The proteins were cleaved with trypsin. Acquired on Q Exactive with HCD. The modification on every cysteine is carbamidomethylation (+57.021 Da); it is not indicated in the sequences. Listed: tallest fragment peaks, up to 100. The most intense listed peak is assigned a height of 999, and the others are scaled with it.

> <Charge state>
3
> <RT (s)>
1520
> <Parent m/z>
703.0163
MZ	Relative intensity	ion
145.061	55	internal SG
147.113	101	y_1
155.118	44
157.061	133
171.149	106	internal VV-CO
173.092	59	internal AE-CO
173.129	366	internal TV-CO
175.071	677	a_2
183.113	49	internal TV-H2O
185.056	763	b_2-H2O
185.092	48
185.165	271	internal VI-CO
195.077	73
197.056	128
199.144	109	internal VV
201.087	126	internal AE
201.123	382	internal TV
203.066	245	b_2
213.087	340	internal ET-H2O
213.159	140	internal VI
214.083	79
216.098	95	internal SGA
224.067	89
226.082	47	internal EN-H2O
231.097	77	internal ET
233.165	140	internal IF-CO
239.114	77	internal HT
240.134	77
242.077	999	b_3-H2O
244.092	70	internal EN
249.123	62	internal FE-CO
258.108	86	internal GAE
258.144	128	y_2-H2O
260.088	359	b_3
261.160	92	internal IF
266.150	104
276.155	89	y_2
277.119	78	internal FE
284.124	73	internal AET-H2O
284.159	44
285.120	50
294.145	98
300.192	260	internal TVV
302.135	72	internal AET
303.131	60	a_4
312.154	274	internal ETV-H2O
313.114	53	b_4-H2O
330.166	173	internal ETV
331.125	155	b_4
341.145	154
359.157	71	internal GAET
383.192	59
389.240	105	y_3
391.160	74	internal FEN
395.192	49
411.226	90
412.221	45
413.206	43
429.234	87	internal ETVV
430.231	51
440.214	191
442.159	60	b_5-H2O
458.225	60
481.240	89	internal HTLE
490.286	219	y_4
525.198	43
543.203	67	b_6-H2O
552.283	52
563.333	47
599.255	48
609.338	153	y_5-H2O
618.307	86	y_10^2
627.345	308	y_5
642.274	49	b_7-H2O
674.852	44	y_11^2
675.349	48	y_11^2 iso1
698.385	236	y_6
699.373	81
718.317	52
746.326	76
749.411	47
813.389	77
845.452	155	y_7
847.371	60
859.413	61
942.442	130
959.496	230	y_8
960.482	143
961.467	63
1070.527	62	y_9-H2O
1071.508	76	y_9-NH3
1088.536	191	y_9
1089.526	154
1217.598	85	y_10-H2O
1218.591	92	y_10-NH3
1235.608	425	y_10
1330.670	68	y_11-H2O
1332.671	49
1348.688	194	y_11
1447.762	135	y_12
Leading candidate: DSGAETVVIFENFAHTLEK
Posterior probability: 0.99
Mods: none; Chemical formula: C94H143N23O32; Theoretical neutral mass: 2106.0269 Da; Backbone bonds with an ion: 15 of 18; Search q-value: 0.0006